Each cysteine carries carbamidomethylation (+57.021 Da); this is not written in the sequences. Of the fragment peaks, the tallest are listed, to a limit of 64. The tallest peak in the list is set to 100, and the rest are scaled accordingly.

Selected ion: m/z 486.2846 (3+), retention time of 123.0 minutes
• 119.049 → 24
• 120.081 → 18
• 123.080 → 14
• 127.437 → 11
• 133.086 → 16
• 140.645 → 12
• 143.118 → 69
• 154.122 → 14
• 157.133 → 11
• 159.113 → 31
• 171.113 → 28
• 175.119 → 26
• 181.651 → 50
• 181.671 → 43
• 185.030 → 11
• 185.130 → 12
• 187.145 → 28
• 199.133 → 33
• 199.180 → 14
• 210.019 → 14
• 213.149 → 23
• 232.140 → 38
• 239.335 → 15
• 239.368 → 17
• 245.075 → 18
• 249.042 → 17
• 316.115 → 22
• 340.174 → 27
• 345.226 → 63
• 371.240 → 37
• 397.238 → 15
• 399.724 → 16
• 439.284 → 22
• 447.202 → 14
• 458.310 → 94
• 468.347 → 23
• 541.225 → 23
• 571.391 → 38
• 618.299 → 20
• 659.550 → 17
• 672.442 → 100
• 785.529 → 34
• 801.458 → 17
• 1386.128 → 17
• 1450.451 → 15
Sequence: GLSVDEAITLLLGR (99%)
Modified residues: none | Elemental formula: C64H113N17O21 | Explained intensity: 45% | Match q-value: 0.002 | Source protein: Glycerol-3-phosphate dehydrogenase [NAD(P)+] 2 (gpsA2, P9WN77) | Species: Mycobacterium tuberculosis | Observed mass: 1455.832 Da
Fragment assignments:
  143.12 a2
  157.13 internal-AI-CO
  171.11 b2
  175.12 y1
  185.13 internal-AI
  232.14 y2
  245.08 internal-DE
  316.12 internal-DEA
  345.23 y3
  458.31 y4
  571.39 y5
  672.44 y6
  785.53 y7

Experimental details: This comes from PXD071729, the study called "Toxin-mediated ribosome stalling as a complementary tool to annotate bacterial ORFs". The sample analysed here came from Mycobacterium tuberculosis H37Rv. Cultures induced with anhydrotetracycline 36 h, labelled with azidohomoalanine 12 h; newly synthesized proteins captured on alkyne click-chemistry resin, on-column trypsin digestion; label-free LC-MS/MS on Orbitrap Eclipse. Proteolytic enzyme: trypsin. Mass spectrometer: Orbitrap Eclipse.